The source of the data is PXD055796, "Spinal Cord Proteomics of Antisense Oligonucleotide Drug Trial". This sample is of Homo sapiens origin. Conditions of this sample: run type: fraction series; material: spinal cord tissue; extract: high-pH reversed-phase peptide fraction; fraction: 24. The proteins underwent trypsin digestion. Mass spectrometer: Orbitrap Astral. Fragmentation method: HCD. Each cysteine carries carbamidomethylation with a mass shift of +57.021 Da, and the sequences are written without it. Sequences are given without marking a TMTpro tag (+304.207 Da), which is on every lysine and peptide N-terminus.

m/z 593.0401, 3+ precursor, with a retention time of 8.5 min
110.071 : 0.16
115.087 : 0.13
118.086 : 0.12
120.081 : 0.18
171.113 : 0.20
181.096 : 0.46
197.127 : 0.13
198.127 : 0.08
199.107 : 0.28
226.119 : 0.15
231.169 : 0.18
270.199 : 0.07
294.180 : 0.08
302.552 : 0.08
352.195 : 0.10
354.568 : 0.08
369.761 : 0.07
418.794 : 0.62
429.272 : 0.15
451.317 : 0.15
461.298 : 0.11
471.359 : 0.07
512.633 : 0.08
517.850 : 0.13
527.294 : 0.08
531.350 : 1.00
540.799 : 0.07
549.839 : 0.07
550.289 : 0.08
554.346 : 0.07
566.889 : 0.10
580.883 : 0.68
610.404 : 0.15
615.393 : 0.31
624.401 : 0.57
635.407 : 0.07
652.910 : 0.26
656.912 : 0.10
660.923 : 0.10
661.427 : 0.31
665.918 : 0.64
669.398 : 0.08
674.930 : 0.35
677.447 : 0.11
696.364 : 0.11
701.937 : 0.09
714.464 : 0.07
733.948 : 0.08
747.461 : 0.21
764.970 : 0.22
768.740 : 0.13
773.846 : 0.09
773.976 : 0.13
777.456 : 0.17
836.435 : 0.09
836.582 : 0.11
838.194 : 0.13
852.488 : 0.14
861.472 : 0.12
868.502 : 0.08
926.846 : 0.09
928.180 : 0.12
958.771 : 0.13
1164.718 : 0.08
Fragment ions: y1 = 118.086, int. TP-CO = 171.113, int. TP-H2O = 181.096, int. VP = 197.127, int. TP = 199.107, int. PQ = 226.119, y2 = 231.169, b2++ = 418.794, y4 = 429.272, b4++ = 531.350, b5++ = 580.883, b6-H2O++ = 615.393, b6++ = 624.401, b7-H2O++ = 665.918, b7++ = 674.930, b9-H2O++ = 764.970, b9++ = 773.976, b2 = 836.582
Leading candidate: KVPQVSTPTLV - 0.99
PTMs: only the fixed ones
Calculated monoisotopic mass: 1776.1006 Da
Precursor error: -1.2 ppm
Matched intensity: 55%
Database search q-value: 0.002
Observed mass: 1776.098 Da
Termini: one end was not made by the enzyme
Order taken from the database: K1-V2, P3-Q4, P8-T9